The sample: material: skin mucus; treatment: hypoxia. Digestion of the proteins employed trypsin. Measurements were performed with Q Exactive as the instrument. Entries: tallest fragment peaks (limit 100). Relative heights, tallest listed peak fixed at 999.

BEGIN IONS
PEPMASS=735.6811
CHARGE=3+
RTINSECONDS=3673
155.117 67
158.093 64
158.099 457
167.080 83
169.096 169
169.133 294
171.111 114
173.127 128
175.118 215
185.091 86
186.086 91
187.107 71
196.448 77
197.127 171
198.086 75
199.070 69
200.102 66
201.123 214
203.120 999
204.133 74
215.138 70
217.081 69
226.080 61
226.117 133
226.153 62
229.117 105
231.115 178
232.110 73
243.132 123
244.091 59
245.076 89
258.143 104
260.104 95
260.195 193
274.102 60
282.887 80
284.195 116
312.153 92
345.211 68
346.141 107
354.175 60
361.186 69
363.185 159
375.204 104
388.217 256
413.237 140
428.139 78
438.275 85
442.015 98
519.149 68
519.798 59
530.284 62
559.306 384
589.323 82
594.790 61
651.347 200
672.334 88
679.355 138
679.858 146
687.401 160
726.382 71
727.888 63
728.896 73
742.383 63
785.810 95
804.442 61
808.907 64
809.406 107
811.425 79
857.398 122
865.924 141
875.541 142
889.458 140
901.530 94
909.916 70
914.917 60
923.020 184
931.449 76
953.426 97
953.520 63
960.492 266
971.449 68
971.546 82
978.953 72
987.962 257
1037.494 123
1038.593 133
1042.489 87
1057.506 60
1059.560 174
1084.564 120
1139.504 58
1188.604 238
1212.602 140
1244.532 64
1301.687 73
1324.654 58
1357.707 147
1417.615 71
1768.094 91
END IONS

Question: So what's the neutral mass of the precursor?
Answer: By the relation M = (m/z − 1.00728) × 3, M is 2204.021 Da.

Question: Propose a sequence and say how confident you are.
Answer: MVDENC[Carbamidomethyl]VGFDHTIKPVSEK
Assignment confidence: 99%

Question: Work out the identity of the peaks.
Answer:
203.120	a2
231.115	b2
258.143	y2-18
346.141	b3
363.185	y3
519.149	internal DENC[Carbamidomethyl]
519.798	y9^2
559.306	y5
679.355	y12^2
679.858	y12^2+i
687.401	y6
728.896	y13^2
808.907	y14^2
809.406	y14^2+i
865.924	y15^2
901.530	y8
978.953	y17-18^2
987.962	y17^2
1037.494	y18^2
1038.593	y9
1357.707	y12

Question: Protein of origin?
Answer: Multifunctional protein CAD (CAD, A0A671UBA5), residues 794 to 812.

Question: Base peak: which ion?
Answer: The ion at m/z 203.120 is a2, corresponding to the first 2 residues (MV), charge 1+, minus CO.